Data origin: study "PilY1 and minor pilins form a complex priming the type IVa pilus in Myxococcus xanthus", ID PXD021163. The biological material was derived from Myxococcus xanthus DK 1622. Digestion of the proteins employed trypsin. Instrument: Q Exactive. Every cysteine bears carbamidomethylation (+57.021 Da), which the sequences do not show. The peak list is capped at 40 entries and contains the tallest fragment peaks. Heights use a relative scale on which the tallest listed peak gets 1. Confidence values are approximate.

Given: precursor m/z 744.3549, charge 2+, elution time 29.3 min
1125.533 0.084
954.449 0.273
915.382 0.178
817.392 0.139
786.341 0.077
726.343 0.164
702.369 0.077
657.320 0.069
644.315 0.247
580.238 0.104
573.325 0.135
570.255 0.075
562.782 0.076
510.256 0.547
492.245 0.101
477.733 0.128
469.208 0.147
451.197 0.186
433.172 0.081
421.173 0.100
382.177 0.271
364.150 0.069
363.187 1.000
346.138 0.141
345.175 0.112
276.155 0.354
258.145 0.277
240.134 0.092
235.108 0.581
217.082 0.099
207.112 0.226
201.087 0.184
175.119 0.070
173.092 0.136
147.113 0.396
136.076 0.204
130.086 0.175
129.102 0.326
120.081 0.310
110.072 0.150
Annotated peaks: 147.113 y1 | 276.155 y2 | 363.187 y3 | 573.325 y5 | 702.369 y6 | 817.392 y7 | 954.449 y8 | 477.733 y8++ | 562.782 y10++ | 644.315 y11++ | 201.087 b2 | 364.150 b3 | 421.173 b4 | 786.341 b7 | 915.382 b8 | 129.102 y1-H2O | 130.086 y1-NH3 | 258.145 y2-H2O | 345.175 y3-H2O | 346.138 b3-H2O | 173.092 a2 | 217.082 internal SE | 110.072 immonium H | 136.076 immonium Y
Sequences that fit:
#1 AEYGLHDEPISEK, confident
Modified residues: none; Error: +0.8 ppm; Cleavages seen: 10 of 12; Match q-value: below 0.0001; Protein's organism: Myxococcus xanthus; Measured neutral mass: 1486.695 Da